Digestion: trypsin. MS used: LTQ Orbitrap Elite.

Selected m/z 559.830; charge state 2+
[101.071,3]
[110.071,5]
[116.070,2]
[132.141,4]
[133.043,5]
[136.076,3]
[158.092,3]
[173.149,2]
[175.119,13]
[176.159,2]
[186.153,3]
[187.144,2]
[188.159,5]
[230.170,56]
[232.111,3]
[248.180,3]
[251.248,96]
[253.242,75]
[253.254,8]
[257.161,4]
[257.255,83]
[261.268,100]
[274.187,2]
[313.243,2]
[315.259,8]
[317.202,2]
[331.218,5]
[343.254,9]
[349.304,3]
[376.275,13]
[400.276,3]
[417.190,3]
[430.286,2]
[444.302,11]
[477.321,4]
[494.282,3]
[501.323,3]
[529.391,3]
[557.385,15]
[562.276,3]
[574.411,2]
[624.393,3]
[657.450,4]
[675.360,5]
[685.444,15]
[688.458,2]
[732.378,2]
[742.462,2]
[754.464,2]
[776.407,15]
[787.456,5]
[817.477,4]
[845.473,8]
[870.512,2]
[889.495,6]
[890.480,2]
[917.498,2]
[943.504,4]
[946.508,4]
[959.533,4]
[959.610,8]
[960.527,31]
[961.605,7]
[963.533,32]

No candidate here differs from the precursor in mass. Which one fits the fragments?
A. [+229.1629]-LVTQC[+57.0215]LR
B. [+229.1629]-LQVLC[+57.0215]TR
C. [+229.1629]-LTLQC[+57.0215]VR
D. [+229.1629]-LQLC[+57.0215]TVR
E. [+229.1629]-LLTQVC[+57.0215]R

(C)
How many b and y ions match? 3 for A, 3 for B, 10 for C, 5 for D and 6 for E.

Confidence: 99%
Peak annotations: 101.07 is imm Q | 133.04 is imm C(cam) | 158.09 is y1-NH3 | 175.12 is y1 | 230.17 is whole tag | 257.16 is y2-NH3 | 274.19 is y2 | 315.26 is a1 | 343.25 is b1 | 417.19 is y3-NH3 | 444.30 is b2 | 529.39 is a3 | 557.39 is b3 | 562.28 is y4 | 657.45 is a4 | 675.36 is y5 | 685.44 is b4 | 776.41 is y6 | 817.48 is a5 | 845.47 is b5